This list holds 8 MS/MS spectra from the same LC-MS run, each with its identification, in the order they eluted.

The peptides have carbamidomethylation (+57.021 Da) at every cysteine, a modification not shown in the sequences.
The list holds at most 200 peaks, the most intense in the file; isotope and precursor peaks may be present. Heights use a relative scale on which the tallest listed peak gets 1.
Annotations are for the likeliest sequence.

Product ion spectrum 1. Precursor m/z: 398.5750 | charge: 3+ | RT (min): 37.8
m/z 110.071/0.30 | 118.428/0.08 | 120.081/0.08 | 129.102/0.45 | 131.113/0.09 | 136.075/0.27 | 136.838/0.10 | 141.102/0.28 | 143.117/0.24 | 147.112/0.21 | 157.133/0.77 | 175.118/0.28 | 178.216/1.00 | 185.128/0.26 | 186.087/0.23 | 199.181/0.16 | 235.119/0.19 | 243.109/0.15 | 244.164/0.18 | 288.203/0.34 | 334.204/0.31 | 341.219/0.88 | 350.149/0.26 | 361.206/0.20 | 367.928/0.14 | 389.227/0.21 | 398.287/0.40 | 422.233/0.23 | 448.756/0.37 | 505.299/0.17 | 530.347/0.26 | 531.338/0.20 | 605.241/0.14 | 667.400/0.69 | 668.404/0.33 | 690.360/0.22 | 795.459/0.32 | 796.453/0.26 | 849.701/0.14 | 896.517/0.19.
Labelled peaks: 175.118 is y1 | 288.203 is y2 | 530.347 is y3 | 667.400 is y4 | 334.204 is y4²⁺ | 795.459 is y5 | 448.756 is y6²⁺ | 505.299 is y7²⁺ | 185.128 is b2 | 157.133 is a2 | 110.071 is imm H | 668.404 is y4 M+1
Ranking: {"ALLTQHK(gg)IR": 0.99}

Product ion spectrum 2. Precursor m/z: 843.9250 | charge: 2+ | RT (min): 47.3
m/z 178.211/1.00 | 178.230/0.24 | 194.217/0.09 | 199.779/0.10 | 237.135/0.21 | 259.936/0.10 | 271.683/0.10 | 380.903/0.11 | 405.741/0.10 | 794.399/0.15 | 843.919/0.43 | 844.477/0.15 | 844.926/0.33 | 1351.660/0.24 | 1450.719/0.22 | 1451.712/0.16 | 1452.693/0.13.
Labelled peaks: 1351.660 is y10 | 1450.719 is y11 | 794.399 is y12²⁺ | 237.135 is b2 | 843.919 is parent²⁺ | 1451.712 is y11 M+1
Ranking: {"VHVDCMTSQK(gg)LVR": 0.90}

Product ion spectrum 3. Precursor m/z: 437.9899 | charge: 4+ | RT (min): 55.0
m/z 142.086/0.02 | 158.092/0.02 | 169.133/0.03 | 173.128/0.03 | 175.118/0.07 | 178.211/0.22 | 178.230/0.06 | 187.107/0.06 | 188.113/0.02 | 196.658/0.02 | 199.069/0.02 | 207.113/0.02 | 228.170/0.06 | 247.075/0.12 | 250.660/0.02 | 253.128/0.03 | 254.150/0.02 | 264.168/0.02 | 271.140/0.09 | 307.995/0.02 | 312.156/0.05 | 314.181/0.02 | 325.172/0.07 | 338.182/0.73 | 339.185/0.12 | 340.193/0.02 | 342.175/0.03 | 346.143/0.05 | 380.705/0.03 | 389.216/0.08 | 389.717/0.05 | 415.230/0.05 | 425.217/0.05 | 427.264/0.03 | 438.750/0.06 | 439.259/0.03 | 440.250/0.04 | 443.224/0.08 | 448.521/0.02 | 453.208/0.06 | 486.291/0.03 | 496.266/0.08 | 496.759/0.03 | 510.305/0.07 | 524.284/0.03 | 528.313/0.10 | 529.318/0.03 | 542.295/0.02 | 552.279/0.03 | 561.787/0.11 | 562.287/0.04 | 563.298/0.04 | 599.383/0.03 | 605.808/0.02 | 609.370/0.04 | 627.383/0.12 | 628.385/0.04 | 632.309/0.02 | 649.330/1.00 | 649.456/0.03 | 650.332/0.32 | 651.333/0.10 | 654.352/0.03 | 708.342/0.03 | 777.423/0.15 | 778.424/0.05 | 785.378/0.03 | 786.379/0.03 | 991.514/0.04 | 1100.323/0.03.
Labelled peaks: 175.118 is y1 | 338.182 is y2 | 453.208 is y3 | 552.279 is y4 | 649.330 is y5 | 325.172 is y5²⁺ | 777.423 is y6 | 389.216 is y6²⁺ | 991.514 is y8 | 496.266 is y8²⁺ | 561.787 is y9²⁺ | 427.264 is b3 | 528.313 is b4 | 627.383 is b5 | 158.092 is y1-NH3 | 632.309 is y5-NH3 | 380.705 is y6-NH3²⁺ | 510.305 is b4-H2O | 609.370 is b5-H2O | 542.295 is b9-NH3²⁺ | 599.383 is a5 | 228.170 is internal VK | 247.075 is internal MD | 312.156 is internal PVD | 314.181 is internal K(gg)A | 346.143 is internal VMD | 415.230 is internal K(gg)AT | 440.250 is internal DVKP | 339.185 is y2 M+1 | 389.717 is y6²⁺ M+1 | 529.318 is b4 M+1 | 562.287 is y9²⁺ M+1 | 628.385 is b5 M+1 | 650.332 is y5 M+1 | 651.333 is y5 M+2 | 778.424 is y6 M+1
Ranking: {"IK(gg)ATVMDVKPVDYR": 0.99}

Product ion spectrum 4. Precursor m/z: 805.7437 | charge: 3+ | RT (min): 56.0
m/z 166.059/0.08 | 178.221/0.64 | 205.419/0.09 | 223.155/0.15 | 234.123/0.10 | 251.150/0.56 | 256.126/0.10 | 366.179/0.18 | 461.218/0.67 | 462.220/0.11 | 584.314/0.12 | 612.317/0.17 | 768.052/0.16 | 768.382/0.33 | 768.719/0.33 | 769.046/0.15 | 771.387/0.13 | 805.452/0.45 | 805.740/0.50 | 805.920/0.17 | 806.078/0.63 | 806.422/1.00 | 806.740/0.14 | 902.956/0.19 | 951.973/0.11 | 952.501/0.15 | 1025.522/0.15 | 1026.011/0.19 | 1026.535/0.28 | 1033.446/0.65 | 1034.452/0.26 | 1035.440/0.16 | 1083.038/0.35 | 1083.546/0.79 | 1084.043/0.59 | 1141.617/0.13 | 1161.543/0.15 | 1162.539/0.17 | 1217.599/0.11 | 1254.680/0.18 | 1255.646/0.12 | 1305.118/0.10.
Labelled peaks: 461.218 is y4 | 1033.446 is y9 | 1161.543 is y10 | 1025.522 is y17²⁺ | 1083.038 is y18²⁺ | 768.052 is y19³⁺ | 251.150 is b2 | 366.179 is b3 | 612.317 is b5 | 1141.617 is b9 | 1254.680 is b10 | 1026.535 is b17²⁺ | 223.155 is a2 | 805.740 is parent³⁺ | 462.220 is y4 M+1 | 768.382 is y19³⁺ M+1 | 768.719 is y19³⁺ M+2 | 769.046 is y19³⁺ M+3 | 806.078 is parent³⁺ M+1 | 1034.452 is y9 M+1 | 1083.546 is y18²⁺ M+1 | 1084.043 is y18²⁺ M+2 | 1162.539 is y10 M+1
Ranking: {"LHDFVSK(gg)TVIKPESCVPCGK": 0.90}

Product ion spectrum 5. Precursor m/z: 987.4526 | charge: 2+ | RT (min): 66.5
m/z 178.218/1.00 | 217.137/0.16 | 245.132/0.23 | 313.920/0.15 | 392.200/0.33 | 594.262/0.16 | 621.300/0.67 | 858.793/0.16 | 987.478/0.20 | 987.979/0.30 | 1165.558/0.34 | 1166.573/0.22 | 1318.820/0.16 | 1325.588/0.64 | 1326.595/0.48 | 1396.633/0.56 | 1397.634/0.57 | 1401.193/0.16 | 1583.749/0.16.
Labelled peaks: 621.300 is y5 | 1165.558 is y9 | 1325.588 is y10 | 1396.633 is y11 | 245.132 is b2 | 392.200 is b3 | 217.137 is a2 | 1326.595 is y10 M+1 | 1397.634 is y11 M+1
Ranking: {"MLFWACSTNK(gg)PEGYR": 0.90}

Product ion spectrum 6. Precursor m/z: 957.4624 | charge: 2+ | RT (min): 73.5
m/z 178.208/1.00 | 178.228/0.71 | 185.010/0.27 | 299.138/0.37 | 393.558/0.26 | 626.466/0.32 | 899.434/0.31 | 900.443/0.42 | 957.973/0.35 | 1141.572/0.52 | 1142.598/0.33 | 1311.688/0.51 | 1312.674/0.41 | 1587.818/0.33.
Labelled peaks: 899.434 is y8 | 1141.572 is y9 | 1311.688 is y11 | 1587.818 is y13 | 299.138 is a2
Ranking: {"YYFEGIK(gg)QTFGYGAR": 0.90}

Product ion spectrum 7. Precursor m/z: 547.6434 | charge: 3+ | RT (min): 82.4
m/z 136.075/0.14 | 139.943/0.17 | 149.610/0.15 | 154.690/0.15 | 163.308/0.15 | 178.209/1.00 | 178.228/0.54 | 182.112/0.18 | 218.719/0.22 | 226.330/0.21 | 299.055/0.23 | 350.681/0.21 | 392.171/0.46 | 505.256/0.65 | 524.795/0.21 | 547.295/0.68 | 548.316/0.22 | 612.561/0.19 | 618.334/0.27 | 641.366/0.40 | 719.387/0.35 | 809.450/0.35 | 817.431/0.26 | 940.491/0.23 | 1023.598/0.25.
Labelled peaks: 392.171 is y3 | 505.256 is y4 | 618.334 is y5 | 719.387 is y6 | 641.366 is b5 | 809.450 is b7 | 1023.598 is b9
Ranking: {"DGK(gg)LLPAITILGCR": 0.90}

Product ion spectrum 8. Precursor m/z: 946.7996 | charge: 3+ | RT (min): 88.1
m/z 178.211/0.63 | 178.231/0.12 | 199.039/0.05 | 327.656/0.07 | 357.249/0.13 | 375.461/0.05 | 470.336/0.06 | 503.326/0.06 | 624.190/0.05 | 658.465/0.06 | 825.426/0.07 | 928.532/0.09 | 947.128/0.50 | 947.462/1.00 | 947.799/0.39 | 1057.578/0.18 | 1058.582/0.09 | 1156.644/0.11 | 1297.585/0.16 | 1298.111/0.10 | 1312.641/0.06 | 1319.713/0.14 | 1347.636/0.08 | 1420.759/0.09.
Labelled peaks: 357.249 is y3 | 470.336 is y4 | 928.532 is y8 | 1057.578 is y9 | 1156.644 is y10 | 1319.713 is y11 | 1420.759 is y12 | 825.426 is b7-NH3 | 1058.582 is y9 M+1
Ranking: {"QAVAK(gg)MVQQCCTYVEEITDLPIK": 0.90}

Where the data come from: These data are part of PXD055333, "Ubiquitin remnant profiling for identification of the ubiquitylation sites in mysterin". Sampled organism(s): Homo sapiens. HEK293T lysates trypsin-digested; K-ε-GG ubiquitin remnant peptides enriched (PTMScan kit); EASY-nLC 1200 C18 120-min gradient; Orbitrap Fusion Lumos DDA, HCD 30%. Protein digestion was performed with trypsin. Fragment spectra were generated by HCD and measured on Orbitrap Fusion Lumos.